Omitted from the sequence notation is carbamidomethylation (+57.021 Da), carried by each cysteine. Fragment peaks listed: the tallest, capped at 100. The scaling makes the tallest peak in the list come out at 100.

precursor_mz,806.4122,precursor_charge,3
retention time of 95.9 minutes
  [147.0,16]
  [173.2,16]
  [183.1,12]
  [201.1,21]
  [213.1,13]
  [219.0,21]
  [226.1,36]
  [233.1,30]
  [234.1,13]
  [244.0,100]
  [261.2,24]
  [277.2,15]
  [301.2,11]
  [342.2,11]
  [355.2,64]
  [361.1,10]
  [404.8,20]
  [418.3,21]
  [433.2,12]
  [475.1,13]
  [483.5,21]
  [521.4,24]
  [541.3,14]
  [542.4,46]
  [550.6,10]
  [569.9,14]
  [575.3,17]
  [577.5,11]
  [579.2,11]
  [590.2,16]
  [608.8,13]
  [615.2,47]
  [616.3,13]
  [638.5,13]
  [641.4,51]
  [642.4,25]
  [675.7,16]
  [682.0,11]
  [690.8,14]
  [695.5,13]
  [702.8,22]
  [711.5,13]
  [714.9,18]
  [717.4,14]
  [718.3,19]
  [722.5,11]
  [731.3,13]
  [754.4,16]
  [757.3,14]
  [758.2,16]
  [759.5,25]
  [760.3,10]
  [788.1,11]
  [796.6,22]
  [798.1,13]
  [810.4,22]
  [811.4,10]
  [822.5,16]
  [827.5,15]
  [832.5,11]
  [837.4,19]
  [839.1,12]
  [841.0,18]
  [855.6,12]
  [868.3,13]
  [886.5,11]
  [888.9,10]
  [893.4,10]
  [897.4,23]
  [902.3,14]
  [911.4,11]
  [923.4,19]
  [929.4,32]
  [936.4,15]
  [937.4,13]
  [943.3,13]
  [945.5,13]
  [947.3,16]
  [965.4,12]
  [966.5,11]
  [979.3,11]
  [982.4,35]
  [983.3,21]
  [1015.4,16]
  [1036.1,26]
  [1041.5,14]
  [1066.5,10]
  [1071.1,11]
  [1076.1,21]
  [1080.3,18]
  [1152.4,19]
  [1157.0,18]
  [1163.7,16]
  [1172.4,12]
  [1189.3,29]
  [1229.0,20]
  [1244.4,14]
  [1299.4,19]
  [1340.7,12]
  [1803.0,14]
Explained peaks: y1 +K at 147.0, y2 +P at 244.0, y6 at 542.4, y7 +V at 641.4, y8 +I at 754.4, y9 +N at 868.3, y10 +N at 982.4, y11^2+ +V at 541.3, y18 at 1803.0, y18^2+ at 902.3, b2 +M[+15.9949]I at 261.2, b5 +PQE at 615.2, b9 at 897.4, b11 +YE at 1189.3, b13^2+ +FV at 718.3, b15^2+ +NN at 832.5, b16^2+ +I at 888.9, y2-18 at 226.1, b17-18^2+ at 929.4, a2 at 233.1, b5 13C at 616.3, y7 13C at 642.4, y10 13C at 983.3
Interpretation: M[+15.9949]IPQEPGAGYEFVNNIVGGAIPK
Estimated probability: 0.99
Modifications: oxidation on M1
Chemical formula: C109H169N27O33S
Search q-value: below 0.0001
Protein: Elongation factor G (fusA, D6GR12)
Protein positions: 511-533
Observed mass: 2416.215 Da
Order not fixed by the main ion series: M1-I2, P3-E5, P6-G9, Y10-E11, G18-I21

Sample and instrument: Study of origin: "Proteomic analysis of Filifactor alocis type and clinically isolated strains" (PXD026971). The sample comes from Filifactor alocis. The study compares the whole proteomes of a Filifactor alocis reference strain and nine clinical oral isolates by label-free quantification, in triplicate cultures per strain. Strains carrying the RTX toxin gene ftxA are compared with strains lacking it. Plate-grown cells (FAA, anaerobic, 3 days) suspended in PBS, digested with PreOmics iST kit; nano-LC C18 (EASY-Spray) 110 min gradient, Orbitrap Fusion DDA, HCD ion trap MS/MS; pooled reference sample for Progenesis label-free quantification. Sample conditions: material: cells; medium: fastidious anaerobe agar; time: 3 days; extract: tryptic digest (PreOmics iST). Protease for the digest: trypsin. These are HCD spectra acquired on Orbitrap Fusion. Expect fragment mass errors of up to 0.5 m/z.